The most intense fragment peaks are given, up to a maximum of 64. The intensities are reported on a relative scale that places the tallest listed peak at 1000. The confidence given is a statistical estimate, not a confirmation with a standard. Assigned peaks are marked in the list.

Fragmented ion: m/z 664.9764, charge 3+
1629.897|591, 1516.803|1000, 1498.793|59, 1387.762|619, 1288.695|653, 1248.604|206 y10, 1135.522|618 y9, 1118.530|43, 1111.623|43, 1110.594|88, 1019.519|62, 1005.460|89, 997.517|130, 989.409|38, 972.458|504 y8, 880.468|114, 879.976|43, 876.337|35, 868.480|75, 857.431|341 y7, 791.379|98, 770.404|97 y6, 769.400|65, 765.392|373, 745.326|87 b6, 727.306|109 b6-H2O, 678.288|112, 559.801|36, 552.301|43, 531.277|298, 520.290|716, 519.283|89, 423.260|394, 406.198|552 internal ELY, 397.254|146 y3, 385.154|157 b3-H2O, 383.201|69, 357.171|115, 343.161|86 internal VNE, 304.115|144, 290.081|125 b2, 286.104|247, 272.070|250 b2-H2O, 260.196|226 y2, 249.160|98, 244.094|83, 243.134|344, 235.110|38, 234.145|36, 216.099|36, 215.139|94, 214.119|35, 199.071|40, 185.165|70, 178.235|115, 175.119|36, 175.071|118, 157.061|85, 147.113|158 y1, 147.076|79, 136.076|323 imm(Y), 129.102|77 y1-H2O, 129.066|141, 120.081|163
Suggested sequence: EC[+57.0215]IVNELYDSC[+57.0215]NVHLK (confidence 99%)
Mods: carbamidomethylation on C2 and carbamidomethylation on C11
Elemental formula: C84H133N23O29S2
Precursor error: -0.4 ppm
Neutral mass: 1991.907 Da
Stretches of unproven order: E1-C2, I3-E6, C11-V13

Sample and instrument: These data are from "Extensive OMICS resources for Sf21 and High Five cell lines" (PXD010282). Organisms in this study: Spodoptera frugiperda and Trichoplusia ni. Sample details: strain: High Five; material: cells; extract: tryptic peptides, high pH reversed-phase prefractionated; method: MaxQuant Andromeda peak list, HCD FTMS. The peptides result from digestion with trypsin. Multiply charged fragments may be listed at their singly charged m/z, since the data were charge-deconvoluted.